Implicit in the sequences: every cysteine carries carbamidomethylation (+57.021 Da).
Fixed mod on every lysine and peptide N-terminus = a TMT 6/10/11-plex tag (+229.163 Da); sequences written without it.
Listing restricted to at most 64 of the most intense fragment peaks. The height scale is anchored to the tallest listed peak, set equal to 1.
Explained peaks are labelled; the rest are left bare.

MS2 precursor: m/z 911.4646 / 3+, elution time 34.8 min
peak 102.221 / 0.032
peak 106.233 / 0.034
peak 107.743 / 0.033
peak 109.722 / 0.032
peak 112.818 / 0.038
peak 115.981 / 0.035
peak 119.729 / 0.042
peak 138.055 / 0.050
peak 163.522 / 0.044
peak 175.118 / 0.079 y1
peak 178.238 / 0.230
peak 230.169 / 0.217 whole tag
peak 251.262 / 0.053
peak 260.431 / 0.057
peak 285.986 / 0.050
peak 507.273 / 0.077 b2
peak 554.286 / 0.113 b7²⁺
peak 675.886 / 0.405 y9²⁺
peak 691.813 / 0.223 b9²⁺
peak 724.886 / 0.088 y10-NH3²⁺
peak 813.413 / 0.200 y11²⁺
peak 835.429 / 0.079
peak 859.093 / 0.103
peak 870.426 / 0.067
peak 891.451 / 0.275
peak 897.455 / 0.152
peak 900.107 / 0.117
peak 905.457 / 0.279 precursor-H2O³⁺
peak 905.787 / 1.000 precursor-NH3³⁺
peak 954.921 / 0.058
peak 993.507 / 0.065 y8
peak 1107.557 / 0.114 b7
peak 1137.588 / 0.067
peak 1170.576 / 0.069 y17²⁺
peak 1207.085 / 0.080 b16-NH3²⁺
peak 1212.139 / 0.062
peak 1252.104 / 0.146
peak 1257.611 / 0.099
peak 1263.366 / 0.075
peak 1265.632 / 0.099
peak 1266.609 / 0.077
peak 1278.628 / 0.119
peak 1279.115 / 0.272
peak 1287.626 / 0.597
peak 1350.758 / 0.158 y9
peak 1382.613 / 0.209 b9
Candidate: YNISREDCDKYALQSQQR
ID confidence: 0.90
Elemental formula: C110[13C]8H188N32[15N]2O38S | Monoisotopic mass: 2731.3754 Da | Precursor mass error: -1.2 ppm | Bond coverage: 6 of 17 | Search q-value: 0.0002 | Source protein: Acetyl-CoA acyltransferase 2 (ACAA2, A0ABI7Y556) | Taxon: Felis catus | Order taken from the database: I3-D7, C8-D9, Y11-Q17

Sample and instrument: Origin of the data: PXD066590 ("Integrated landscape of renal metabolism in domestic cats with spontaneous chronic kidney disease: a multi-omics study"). Sample origin: Felis catus. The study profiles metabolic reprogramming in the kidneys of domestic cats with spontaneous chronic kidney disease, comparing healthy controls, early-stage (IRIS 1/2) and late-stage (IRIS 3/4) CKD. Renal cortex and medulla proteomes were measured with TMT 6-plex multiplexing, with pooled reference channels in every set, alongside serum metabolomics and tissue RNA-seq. Experimental condition: material: kidney medulla. Protease used: trypsin. MS/MS acquired on Orbitrap Fusion Lumos.